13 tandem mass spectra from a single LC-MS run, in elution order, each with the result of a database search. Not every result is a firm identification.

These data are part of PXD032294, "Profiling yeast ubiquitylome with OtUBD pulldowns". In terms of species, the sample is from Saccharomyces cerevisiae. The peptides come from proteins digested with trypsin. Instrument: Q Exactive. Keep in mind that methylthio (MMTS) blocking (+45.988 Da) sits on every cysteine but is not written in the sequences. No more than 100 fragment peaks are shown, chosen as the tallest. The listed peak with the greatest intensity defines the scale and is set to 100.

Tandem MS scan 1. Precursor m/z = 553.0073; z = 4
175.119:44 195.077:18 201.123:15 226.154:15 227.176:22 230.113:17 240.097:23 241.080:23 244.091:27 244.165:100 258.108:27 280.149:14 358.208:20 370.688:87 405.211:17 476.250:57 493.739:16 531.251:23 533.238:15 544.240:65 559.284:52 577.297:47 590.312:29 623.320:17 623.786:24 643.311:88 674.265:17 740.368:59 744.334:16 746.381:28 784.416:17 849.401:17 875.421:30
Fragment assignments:
mz,ion
226.15,y2-H2O
230.11,b4-NH3 2+
240.10,internal-QE-H2O
244.09,internal-EN
244.17,y2
258.11,internal-QE
280.15,b5-H2O 2+
358.21,y3
405.21,b3
476.25,b4
493.74,y8-NH3 2+
559.28,b5-H2O
577.30,b5
623.79,y10 2+
746.38,y6
875.42,y7
Best hit: KFEATQEENEQEMEKNPK
Match confidence: 90%
Precursor mass error: -0.2 ppm

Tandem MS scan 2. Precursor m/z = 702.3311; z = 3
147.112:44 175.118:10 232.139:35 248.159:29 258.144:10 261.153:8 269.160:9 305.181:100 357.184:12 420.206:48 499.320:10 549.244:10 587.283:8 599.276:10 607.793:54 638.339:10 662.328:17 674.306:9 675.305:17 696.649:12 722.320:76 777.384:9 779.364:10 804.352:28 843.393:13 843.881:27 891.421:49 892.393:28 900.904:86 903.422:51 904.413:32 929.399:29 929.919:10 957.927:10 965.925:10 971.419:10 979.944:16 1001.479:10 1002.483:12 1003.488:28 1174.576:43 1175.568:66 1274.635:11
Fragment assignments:
mz,ion
147.11,y1
248.16,y2
305.18,y3
357.18,b3
420.21,y4
549.24,y5
599.28,b10-NH3 2+
607.79,b10 2+
662.33,y6
696.65,prec-NH3 3+
722.32,b12 2+
843.39,b14 2+
891.42,y8
892.39,b15-NH3 2+
900.90,b15 2+
929.40,b16 2+
965.93,y17-H2O 2+
971.42,b17-NH3 2+
979.94,b17 2+
Best hit: RAESQRLEEDNDLEDGTK
Match confidence: 90%
Precursor mass error: +2.2 ppm

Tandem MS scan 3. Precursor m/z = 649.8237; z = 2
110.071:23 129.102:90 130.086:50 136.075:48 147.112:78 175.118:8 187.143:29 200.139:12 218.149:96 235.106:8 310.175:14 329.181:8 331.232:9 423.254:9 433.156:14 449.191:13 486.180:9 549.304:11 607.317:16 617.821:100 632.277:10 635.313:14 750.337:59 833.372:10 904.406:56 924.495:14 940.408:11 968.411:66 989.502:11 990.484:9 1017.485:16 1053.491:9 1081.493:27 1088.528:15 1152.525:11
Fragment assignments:
mz,ion
129.10,y1-H2O
130.09,y1-NH3
136.08,imm. Y
147.11,y1
200.14,y2-H2O
218.15,y2
331.23,y3
449.19,b7 2+
549.30,y5
607.32,a5
617.82,prec-CH4SO 2+
635.31,b5
750.34,b6
833.37,b7-CH4SO
904.41,b8-CH4SO
940.41,a8
968.41,b8
1053.49,a9
1081.49,b9
1088.53,b10-CH4SO
1152.53,b10
Best hit: RSEYVDM(ox)AIAK
Match confidence: 99%
Precursor mass error: -0.6 ppm

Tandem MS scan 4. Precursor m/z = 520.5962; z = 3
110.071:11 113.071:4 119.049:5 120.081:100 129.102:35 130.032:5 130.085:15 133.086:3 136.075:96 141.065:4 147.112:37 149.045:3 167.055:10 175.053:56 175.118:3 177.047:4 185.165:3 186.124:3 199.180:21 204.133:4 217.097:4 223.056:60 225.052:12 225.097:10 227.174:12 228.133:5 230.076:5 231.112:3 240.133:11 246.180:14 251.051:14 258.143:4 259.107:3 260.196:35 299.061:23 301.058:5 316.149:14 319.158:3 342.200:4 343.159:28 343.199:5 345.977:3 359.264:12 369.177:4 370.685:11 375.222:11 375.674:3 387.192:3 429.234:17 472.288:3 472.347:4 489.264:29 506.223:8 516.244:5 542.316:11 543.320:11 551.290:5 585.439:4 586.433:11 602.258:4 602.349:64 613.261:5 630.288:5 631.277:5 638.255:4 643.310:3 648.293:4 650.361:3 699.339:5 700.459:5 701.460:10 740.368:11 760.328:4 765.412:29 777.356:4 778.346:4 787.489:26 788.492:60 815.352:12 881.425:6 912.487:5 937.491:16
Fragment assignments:
mz,ion
120.08,imm. F
129.10,y1-H2O
130.09,y1-NH3
136.08,imm. Y
147.11,y1
228.13,internal-LN
230.08,internal-ND
240.13,b2-H2O
258.14,b2
260.20,y2
343.16,internal-LND
369.18,b3-H2O
375.22,y3
489.26,y4
506.22,internal-YLND
516.24,b4-H2O
602.35,y5
630.29,b5-H2O
643.31,y10-NH3 2+
648.29,b5
765.41,y6
777.36,b6-H2O
912.49,y7
Best hit: EKEFNFYLNDLK
Match confidence: 99%
Precursor mass error: +0.0 ppm

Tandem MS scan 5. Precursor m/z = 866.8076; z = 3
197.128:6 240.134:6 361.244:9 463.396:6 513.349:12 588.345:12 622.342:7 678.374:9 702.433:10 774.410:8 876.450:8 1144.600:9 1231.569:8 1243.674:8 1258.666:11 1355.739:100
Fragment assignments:
mz,ion
197.13,internal-VP
240.13,b2-NH3
361.24,y3
588.35,b5
622.34,b11 2+
678.37,y12 2+
702.43,y6
774.41,b7
1144.60,b10
1243.67,b11
1258.67,y11
1355.74,y12
Best hit: KQAFLADQNKVPENEAILLDTLK
Match confidence: 90%
Precursor mass error: -2.1 ppm

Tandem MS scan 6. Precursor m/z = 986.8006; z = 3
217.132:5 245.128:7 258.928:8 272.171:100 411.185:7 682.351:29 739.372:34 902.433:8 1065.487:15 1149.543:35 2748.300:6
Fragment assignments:
mz,ion
217.13,internal-PF-CO
245.13,internal-PF
272.17,y2
411.19,internal-PPTD
682.35,y6
739.37,y7
902.43,y8
1065.49,y9
1149.54,b10
Best hit: RLSSLSEFNDPFSNAEVYYGPPTDPR
Match confidence: 60%

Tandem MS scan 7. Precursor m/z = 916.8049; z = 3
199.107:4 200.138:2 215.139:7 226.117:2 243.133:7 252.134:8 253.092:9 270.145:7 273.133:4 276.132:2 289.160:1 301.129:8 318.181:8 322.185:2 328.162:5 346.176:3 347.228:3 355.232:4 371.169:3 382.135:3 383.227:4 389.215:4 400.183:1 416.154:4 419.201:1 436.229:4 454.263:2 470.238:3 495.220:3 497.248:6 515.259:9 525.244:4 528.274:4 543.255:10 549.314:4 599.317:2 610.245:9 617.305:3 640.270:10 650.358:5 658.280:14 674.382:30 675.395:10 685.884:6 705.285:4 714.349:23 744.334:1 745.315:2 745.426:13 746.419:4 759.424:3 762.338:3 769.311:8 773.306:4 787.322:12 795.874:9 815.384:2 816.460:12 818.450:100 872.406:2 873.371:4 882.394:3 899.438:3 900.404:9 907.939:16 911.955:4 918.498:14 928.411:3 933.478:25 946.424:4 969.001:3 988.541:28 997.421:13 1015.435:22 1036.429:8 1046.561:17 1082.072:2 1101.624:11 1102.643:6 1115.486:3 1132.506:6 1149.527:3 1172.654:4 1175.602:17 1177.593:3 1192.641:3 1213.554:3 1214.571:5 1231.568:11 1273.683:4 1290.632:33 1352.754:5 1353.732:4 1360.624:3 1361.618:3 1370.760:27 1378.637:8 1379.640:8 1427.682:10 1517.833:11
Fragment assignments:
mz,ion
252.13,internal-PTA-H2O
270.15,internal-PTA
276.13,internal-GFA
318.18,b3
346.18,internal-FPT
371.17,internal-PSW
383.23,internal-PTAI
389.22,b4
400.18,internal-PSNT
454.26,internal-PTAIA
470.24,internal-PSWV
528.27,internal-PSNTK
543.26,b6-NH3
617.31,internal-PSWVF
658.28,b7-NH3
674.38,y6
685.88,y14 2+
744.33,b8-H2O
745.32,b8-NH3
745.43,y7
759.42,y15 2+
762.34,b8
816.46,y8
928.41,b10-H2O
946.42,b10
988.54,y10
1101.62,y11
1115.49,b11-NH3
1132.51,b11
1172.65,y12
1213.55,b12-H2O
1231.57,b12
1352.75,y14-H2O
1353.73,y14-NH3
1360.62,b13-H2O
1361.62,b13-NH3
1370.76,y14
1378.64,b13
1379.64,b13 M+1
1517.83,y15
Best hit: LGFAGNDSPSWVFPTAIATAAPSNTKK
Match confidence: 99%
Precursor mass error: +0.4 ppm

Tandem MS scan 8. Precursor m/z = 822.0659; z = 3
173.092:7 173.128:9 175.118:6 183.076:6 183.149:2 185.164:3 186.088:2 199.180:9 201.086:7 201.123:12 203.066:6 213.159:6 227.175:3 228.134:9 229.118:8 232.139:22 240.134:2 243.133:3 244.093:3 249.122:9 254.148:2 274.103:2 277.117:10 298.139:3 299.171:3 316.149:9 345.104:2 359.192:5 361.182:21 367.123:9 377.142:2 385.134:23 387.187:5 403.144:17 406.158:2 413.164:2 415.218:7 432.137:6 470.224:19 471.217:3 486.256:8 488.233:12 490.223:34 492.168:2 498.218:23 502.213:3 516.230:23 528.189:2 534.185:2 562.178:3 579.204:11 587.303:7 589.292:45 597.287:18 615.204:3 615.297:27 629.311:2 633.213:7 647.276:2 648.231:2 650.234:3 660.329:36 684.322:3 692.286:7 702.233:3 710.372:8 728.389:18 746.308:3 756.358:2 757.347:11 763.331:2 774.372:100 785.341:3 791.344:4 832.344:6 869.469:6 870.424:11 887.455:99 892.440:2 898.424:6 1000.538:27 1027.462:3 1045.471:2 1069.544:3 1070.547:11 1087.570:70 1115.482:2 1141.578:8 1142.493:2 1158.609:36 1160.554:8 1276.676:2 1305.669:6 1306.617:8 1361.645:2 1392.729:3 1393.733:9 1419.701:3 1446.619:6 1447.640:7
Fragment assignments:
mz,ion
173.09,a2
173.13,internal-LS-CO
175.12,y1
183.08,b2-H2O
185.16,internal-IV-CO
186.09,internal-NA
199.18,internal-IL-CO
201.09,b2
201.12,internal-LS
203.07,internal-SD
213.16,internal-IV
227.18,internal-IL
228.13,internal-LN
229.12,internal-DI
232.14,y2
274.10,internal-ASD
298.14,internal-SDI-H2O
299.17,internal-LNA
316.15,internal-SDI
345.10,internal-DDN
361.18,y3
377.14,internal-DNF
385.13,b4-H2O
387.19,internal-ASDI
403.14,b4
415.22,internal-SDIV
432.14,internal-SDDN
488.23,a5
490.22,y4
492.17,internal-DDNF
498.22,b5-H2O
516.23,b5
587.30,a6
589.29,y5
597.29,b6-H2O
615.30,b6
660.33,y6
756.36,y7-H2O
757.35,y7-NH3
774.37,y7
870.42,y8-NH3
887.46,y8
1000.54,y9
1027.46,b10-H2O
1045.47,b10
1070.55,y10-NH3
1087.57,y10
1141.58,y11-NH3
1158.61,y11
1305.67,y12
Best hit: EASDIVLSDDNFASILNAVEEGR
Match confidence: 99%
Precursor mass error: -0.3 ppm

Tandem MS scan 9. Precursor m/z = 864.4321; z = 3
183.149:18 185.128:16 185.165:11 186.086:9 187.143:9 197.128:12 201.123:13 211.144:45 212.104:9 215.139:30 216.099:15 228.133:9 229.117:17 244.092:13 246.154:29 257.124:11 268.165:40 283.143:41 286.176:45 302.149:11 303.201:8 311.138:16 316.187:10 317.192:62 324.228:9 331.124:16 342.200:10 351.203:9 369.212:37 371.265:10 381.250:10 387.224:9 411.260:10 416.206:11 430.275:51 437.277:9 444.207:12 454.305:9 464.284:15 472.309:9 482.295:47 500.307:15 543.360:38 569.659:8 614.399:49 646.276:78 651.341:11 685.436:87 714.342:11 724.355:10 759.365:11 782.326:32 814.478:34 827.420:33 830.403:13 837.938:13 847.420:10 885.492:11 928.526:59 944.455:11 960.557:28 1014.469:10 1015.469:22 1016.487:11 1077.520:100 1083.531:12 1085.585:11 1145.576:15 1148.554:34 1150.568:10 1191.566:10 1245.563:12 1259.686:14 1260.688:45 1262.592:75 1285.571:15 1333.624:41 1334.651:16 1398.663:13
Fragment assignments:
mz,ion
185.13,b2
186.09,internal-AN
187.14,internal-TL-CO
197.13,internal-TL-H2O
201.12,internal-DI-CO
215.14,internal-TL
216.10,internal-NE-CO
229.12,internal-DI
244.09,internal-NE
246.15,y2
257.12,internal-ANA
268.17,b3-H2O
286.18,b3
302.15,internal-PGF
316.19,internal-TLT
317.19,y3
369.21,internal-LTPG
381.25,b4-H2O
387.22,internal-ATLT
430.28,y4
472.31,a5
482.30,b5-H2O
500.31,b5
543.36,y5
614.40,y6
685.44,y7
814.48,y8
928.53,y9
1077.52,y10
1145.58,b12
1148.55,y11
1245.56,y12-NH3
1262.59,y12
1333.62,y13
Best hit: LATLTPGFTGADIANACNEAALIAAR
Match confidence: 90%
Precursor mass error: -5.3 ppm

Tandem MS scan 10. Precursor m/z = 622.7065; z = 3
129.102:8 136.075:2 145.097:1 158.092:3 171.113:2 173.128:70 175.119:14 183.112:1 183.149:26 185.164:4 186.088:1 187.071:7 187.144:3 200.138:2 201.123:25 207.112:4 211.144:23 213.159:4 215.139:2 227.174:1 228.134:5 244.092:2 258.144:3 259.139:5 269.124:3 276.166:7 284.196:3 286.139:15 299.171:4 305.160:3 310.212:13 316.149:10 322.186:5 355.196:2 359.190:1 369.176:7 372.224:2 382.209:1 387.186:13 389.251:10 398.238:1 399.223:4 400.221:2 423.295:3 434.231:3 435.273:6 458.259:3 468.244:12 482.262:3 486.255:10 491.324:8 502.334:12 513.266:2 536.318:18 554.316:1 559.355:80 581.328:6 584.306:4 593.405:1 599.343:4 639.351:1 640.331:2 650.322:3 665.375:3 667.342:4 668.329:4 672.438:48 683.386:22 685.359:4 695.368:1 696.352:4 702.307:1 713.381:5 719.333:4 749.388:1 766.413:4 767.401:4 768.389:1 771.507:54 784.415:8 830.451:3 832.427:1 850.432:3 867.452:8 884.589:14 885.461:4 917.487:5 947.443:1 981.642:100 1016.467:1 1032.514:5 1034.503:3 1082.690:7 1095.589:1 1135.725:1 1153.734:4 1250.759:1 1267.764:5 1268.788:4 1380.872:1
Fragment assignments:
mz,ion
158.09,y1-NH3
171.11,internal-AV
173.13,a2
175.12,y1
183.11,b2-H2O
183.15,internal-PI-CO
185.16,internal-VL-CO
186.09,internal-NA
187.07,internal-DA
187.14,internal-IT-CO
200.14,internal-LN-CO
201.12,b2
211.14,internal-PI
213.16,internal-VL
215.14,internal-IT
227.17,internal-LI
228.13,internal-LN
259.14,y2-NH3
276.17,y2
284.20,internal-AVL
286.14,internal-VDA
299.17,internal-LNA
310.21,internal-PIV
316.15,b3
359.19,a4
369.18,b4-H2O
372.22,y3-NH3
387.19,b4
389.25,y3
398.24,internal-AVLN
399.22,internal-DAVL
400.22,internal-LNAT
423.30,internal-PIVL
458.26,a5
468.24,b5-H2O
486.26,b5
491.32,y9 2+
502.33,y4
559.36,y5
581.33,b6-H2O
593.41,internal-PIVLGL
599.34,b6
672.44,y6
695.37,b7-H2O
696.35,b7-NH3
713.38,b7
766.41,b8-H2O
771.51,y7
784.42,b8
867.45,b9-H2O
884.59,y8
885.46,b9
981.64,y9
1082.69,y10
1135.73,y11-H2O
1153.73,y11
1267.76,y12
Best hit: TVDAVLNATPIVLGLITR
Match confidence: 99%
Precursor mass error: -0.5 ppm

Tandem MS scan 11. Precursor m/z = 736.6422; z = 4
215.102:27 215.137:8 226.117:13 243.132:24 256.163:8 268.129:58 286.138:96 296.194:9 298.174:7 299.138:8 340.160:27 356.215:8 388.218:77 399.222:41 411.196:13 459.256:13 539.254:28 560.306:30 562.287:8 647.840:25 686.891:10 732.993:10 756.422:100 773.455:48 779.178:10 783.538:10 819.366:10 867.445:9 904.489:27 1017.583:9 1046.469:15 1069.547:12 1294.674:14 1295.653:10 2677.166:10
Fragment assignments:
mz,ion
215.10,b2
226.12,internal-PQ
268.13,b3-H2O
286.14,b3
298.17,internal-SLP
340.16,internal-PQN
388.22,y4
399.22,b4
411.20,internal-PQNA
459.26,y5
539.25,internal-PQNAQ
560.31,y6
562.29,b5
647.84,y13 2+
756.42,y8
867.45,y9-NH3
1294.67,y13
Best hit: (ac)-ATALYTANDFILISLPQNAQPVTAPGSK
Match confidence: 90%
Precursor mass error: +0.3 ppm

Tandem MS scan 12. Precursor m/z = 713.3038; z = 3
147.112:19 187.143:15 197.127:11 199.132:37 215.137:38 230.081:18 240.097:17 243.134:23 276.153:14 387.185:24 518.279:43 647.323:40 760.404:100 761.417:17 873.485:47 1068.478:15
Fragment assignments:
mz,ion
147.11,y1
215.14,internal-LE-CO
243.13,internal-LE
276.15,y2
387.19,y3-H2O
518.28,y4
647.32,y5
760.40,y6
873.49,y7
Best hit: YM(ox)SIAQCCEQLLEIEEK
Match confidence: 90%
Precursor mass error: -0.7 ppm

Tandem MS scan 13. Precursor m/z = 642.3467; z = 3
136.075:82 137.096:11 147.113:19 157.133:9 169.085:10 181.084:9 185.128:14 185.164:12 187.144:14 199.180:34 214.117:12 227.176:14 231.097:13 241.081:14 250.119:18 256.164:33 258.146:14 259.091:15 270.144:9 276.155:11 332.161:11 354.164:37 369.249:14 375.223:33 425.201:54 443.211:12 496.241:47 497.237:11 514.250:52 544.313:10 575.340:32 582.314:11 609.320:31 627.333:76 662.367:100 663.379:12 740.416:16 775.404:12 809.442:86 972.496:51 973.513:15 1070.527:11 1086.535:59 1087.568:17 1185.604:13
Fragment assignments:
mz,ion
136.08,imm. Y
147.11,y1
157.13,internal-IA-CO
185.13,internal-IA
199.18,internal-LI-CO
214.12,internal-VN
227.18,internal-LI
231.10,a2
241.08,b2-H2O
256.16,internal-IAA
258.15,y2-H2O
259.09,b2
276.16,y2
354.16,b3-H2O
369.25,internal-IAAL
375.22,y3
425.20,b4-H2O
443.21,b4
496.24,b5-H2O
514.25,b5
575.34,y5
609.32,b6-H2O
627.33,b6
662.37,y6
740.42,b7
809.44,y7
972.50,y8
1086.54,y9
1185.60,y10
Best hit: EEIAALIVNYFSSIVEK
Match confidence: 99%
Precursor mass error: -0.6 ppm